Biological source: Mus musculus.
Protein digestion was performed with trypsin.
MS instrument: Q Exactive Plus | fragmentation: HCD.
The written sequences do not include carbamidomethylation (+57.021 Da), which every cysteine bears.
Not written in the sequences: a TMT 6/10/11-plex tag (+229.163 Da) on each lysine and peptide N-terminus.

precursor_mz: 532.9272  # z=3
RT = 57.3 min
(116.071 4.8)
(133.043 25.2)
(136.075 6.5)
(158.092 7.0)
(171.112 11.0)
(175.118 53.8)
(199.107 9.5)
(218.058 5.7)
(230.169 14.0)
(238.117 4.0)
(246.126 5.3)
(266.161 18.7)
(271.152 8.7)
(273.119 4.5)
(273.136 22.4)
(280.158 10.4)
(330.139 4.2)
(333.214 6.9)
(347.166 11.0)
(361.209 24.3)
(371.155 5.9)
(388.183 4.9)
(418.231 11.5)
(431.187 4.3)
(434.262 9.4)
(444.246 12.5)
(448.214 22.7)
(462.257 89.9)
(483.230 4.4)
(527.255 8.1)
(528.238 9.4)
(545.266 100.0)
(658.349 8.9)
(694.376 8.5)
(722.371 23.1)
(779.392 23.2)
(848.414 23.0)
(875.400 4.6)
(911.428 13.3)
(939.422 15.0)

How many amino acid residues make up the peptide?
12 amino acid residues.

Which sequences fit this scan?
1) MTPYGCLPTGDR (0.99)

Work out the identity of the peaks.
immonium C(cam) at 133.043, immonium Y at 136.075, y1-17 at 158.092, int TP-28 at 171.112, y1 at 175.118, int TP at 199.107, int GC at 218.058, cleaved tag at 230.169, y2-17 at 273.119, y5^2+ at 273.136, y3-17 at 330.139, a1 at 333.214, y3 at 347.166, b1 at 361.209, int PTGD at 371.155, y4-17 at 431.187, a2 at 434.262, b2-18 at 444.246, y4 at 448.214, b2 at 462.257, precursor-17^3+ at 527.255, y5-17 at 528.238, y5 at 545.266, y6 at 658.349, a4 at 694.376, b4 at 722.371, b5 at 779.392, y8 at 875.400, a6 at 911.428, b6 at 939.422

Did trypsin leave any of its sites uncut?
No.

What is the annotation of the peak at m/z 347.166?
m/z 347.166, ion y3, the last 3 residues (GDR), charge 1+.

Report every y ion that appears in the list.
y1, y3, y4, y5, y6 and y8.

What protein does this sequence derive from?
Phosphatidylinositol 4,5-bisphosphate 3-kinase catalytic subunit delta isoform (Pik3cd, O35904), residues 809 to 820 (not unique: other genes encoding it, 1).